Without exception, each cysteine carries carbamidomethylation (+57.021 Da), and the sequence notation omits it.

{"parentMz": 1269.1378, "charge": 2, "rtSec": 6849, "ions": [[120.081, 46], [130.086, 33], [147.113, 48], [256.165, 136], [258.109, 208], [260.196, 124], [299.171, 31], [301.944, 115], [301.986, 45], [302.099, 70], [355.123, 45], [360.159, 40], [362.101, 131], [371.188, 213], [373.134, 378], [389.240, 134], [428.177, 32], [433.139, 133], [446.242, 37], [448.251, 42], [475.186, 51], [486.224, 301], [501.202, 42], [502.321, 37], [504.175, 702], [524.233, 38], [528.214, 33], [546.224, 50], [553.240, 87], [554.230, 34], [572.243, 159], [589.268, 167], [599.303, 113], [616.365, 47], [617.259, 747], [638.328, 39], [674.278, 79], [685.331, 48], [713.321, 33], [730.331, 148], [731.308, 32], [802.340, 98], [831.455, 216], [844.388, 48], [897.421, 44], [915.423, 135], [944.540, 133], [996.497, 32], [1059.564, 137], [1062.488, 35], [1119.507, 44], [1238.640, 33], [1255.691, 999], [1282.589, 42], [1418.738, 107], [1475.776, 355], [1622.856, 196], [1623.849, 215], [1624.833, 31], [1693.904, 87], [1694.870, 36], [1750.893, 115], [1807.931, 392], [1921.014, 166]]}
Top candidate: MDDAAIIGGAFGYPVDITNNIELK - 0.99
Mods: none | Elemental formula: C113H177N27O37S | Monoisotopic mass: 2536.2519 Da | Error: +3.6 ppm | Backbone bonds with an ion: 19 of 23 | Measured neutral mass: 2536.261 Da | Order not fixed by the main ion series: M1-D3, P14-V15, T18-N19
Fragment assignments: immonium F at 120.081, y1-17 at 130.086, y1 at 147.113, internal AAI at 256.165, internal DAA at 258.109, y2 at 260.196, internal IGGA at 299.171, internal DDA at 302.099, b3 at 362.101, internal DDAA at 373.134, y3 at 389.240, b4 at 433.139, y4 at 502.321, b5 at 504.175, a6 at 589.268, y5 at 616.365, b6 at 617.259, b7 at 730.331, y7 at 831.455, b9 at 844.388, b10-18 at 897.421, b10 at 915.423, y8 at 944.540, y9 at 1059.564, b11 at 1062.488, b12 at 1119.507, y11 at 1255.691, b13 at 1282.589, y12 at 1418.738, y13 at 1475.776, y14 at 1622.856, y14 iso1 at 1623.849, y15 at 1693.904, y16 at 1750.893, y17 at 1807.931, y18 at 1921.014

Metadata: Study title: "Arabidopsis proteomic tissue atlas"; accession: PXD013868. Sample: Arabidopsis thaliana. The proteins were cleaved with trypsin. MS2 spectra: HCD, acquired on Q Exactive HF.